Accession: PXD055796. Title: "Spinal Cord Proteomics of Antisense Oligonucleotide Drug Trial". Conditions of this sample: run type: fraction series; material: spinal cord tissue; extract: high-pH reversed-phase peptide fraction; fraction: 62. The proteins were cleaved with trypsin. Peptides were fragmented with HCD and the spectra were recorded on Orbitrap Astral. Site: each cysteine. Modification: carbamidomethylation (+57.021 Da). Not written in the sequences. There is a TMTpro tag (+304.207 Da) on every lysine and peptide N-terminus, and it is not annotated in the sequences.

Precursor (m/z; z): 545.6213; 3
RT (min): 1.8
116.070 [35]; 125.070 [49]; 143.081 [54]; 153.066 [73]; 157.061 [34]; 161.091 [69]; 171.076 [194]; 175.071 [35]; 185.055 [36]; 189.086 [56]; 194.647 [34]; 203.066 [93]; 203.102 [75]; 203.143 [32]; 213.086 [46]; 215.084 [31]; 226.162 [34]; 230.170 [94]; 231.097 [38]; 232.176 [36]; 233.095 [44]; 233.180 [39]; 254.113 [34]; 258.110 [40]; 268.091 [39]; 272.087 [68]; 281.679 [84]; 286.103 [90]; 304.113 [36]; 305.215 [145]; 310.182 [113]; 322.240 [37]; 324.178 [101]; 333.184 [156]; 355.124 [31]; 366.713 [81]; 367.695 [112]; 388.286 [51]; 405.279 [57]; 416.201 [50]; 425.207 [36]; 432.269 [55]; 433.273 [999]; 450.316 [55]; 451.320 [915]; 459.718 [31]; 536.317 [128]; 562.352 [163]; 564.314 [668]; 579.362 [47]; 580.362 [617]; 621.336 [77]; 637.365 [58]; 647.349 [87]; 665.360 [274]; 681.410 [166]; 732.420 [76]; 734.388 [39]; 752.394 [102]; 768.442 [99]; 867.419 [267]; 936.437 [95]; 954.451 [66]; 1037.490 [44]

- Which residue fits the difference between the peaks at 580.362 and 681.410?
  The difference is 101.048, which corresponds to threonine (T), residue mass 101.048.

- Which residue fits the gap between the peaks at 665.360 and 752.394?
  For a gap of 87.034, the match is serine (S), with residue mass 87.032.

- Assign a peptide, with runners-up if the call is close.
  QMTSDSTEK (99%)

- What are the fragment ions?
  161.091 → int. TS-CO
171.076 → int. TS-H2O
175.071 → int. SD-CO
185.055 → int. SD-H2O
189.086 → int. TS
203.066 → int. SD
203.102 → int. TE-CO
213.086 → int. TE-H2O
215.084 → int. MT-H2O
226.162 → y1^2
231.097 → int. TE
233.095 → int. MT
281.679 → y2-H2O^2
286.103 → int. TSD-H2O
304.113 → int. TSD
305.215 → intact tag
405.279 → a1
433.273 → b1
451.320 → y1
536.317 → a2
562.352 → y2-H2O
564.314 → b2
580.362 → y2
637.365 → a3
647.349 → b3-H2O
665.360 → b3
681.410 → y3
734.388 → b4-H2O
752.394 → b4
768.442 → y4
867.419 → b5
936.437 → b6-H2O
954.451 → b6
1037.490 → b7-H2O

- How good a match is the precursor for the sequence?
  The expected m/z is 545.6232, making the error -3.5 ppm.

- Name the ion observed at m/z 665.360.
  The ion observed at m/z 665.360 is b3. It represents the first 3 residues (QMT), charge 1+.

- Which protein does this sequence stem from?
  Isoform 2 of Breast carcinoma-amplified sequence 1 (BCAS1, O75363-2), residues 480 to 488.

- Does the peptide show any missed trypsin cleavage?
  Zero.